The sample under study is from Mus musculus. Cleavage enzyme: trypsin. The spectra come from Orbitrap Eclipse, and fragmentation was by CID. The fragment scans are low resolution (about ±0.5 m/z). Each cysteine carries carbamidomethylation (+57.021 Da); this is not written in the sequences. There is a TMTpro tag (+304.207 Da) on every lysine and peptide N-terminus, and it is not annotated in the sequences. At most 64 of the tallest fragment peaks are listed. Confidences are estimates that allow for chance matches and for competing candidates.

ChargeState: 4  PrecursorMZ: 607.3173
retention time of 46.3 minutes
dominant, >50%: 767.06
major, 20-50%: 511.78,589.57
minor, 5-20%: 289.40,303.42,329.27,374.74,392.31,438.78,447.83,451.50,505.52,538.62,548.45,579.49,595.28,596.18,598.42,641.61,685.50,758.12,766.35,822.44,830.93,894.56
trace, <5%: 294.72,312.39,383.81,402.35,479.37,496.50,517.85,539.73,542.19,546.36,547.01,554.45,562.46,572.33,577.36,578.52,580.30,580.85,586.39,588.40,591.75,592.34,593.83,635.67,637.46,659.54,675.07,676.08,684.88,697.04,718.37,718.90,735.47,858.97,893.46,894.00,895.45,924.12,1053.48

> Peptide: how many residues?
The peptide has 16 residues.

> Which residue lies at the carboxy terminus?
K, lysine.

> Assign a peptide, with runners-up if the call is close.
EATCQPSGTRPEDIEK
Certainty: 99%

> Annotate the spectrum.
451.50	y1
675.07	y9^2
767.06	y11^2
511.78	y11^3
641.61	y14^3
505.52	b2
894.56	b5
447.83	b5^2
697.04	b10^2
562.46	y2-H2O
758.12	y11-H2O^2
895.45	b5 iso1